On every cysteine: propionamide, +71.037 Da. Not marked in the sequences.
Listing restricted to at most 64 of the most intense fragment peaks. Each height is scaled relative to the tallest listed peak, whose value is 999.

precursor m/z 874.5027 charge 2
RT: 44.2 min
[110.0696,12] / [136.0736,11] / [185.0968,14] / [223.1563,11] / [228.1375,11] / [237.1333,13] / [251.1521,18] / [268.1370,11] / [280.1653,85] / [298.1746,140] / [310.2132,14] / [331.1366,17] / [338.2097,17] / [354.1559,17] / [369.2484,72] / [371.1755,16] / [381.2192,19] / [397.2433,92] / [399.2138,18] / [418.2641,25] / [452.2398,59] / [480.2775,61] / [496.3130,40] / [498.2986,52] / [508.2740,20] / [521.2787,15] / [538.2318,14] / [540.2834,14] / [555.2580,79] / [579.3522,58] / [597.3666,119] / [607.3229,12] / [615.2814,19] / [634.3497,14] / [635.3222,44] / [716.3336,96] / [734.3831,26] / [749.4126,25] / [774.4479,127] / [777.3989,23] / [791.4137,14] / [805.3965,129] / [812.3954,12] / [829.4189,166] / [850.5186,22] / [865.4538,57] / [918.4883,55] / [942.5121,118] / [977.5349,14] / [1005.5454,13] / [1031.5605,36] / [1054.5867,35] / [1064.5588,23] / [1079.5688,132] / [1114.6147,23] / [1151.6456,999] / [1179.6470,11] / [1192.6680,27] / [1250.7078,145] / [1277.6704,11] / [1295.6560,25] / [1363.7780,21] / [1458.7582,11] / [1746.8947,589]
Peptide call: VTPSLVPGFSFVVTGLK, 99%
PTMs: none | Formula: C84H134N18O22 | Intensity explained: 48% | Protein match: Titin (A0A8P4FY84) | Order taken from the database: V1-T2, G8-F9, S10-V13, T14-K17
Marked peaks: 280.1653: b3-H2O, 298.1746: b3, 310.2132: LVP internal, 397.2433: PSLV internal, 418.2641: y4, 480.2775: b5-H2O, 498.2986: b5, 579.3522: b6-H2O, 597.3666: b6, 774.4479: y15^2, 850.5186: y8, 1054.5867: y10, 1114.6147: b11-H2O, 1151.6456: y11, 1250.7078: y12, 1363.7780: y13

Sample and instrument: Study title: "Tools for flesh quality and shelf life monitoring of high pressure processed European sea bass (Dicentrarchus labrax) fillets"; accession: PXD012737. The sample was sourced from Dicentrarchus labrax. Sample conditions: run type: pooled QC. Peptides were produced with trypsin as the protease. The spectra were recorded on TripleTOF 5600.